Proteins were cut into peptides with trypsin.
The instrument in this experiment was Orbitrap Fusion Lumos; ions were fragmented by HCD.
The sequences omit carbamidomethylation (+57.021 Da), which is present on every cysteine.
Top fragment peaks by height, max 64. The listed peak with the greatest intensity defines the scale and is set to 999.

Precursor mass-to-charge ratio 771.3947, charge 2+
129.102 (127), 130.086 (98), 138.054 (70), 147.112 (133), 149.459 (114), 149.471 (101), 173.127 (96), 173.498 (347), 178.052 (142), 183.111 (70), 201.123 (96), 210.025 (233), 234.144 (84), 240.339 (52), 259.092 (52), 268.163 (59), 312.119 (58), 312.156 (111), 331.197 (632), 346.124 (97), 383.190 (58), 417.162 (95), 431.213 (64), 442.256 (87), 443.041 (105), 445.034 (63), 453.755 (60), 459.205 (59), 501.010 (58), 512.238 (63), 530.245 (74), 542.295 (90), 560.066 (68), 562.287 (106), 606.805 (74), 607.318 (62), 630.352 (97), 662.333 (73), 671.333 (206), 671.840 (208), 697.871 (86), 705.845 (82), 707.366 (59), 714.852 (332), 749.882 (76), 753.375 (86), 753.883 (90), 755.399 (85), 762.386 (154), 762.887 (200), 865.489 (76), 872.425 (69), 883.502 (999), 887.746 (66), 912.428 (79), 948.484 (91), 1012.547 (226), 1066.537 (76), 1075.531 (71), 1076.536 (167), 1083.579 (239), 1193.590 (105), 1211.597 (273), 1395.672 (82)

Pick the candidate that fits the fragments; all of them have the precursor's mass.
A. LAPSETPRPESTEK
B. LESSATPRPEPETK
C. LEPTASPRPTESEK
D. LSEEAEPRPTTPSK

Answer: D
Count of matched b and y ions: 3 for A, 4 for B, 3 for C and 18 for D.

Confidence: confident
Peak identities:
y8+ 883.502
y3+ 331.197
y13++ 714.852
b11+ 1211.597
y10+ 1083.579
y9+ 1012.547
y12++ iso1 671.840
y12++ 671.333
parent-NH3++ 762.887
parent-H2O++ 762.386
y1+ 147.112
y1-H2O+ 129.102
b3-H2O+ 312.156
b11-H2O+ 1193.590
y1-NH3+ 130.086
int. SEE 346.124
y6+ 630.352
a2+ 173.127
b2+ 201.123
int. SEEA 417.162
y10++ 542.295
y8++ 442.256
y2+ 234.144
y13-H2O++ 705.845
b13+ 1395.672
b8+ 912.428
y10-NH3+ 1066.537
y8-H2O+ 865.489
y11++ 606.805
b5+ 530.245
y12-H2O++ 662.333
b2-H2O+ 183.111
a4+ 431.213
b5-H2O+ 512.238
b4+ 459.205
int. EE 259.092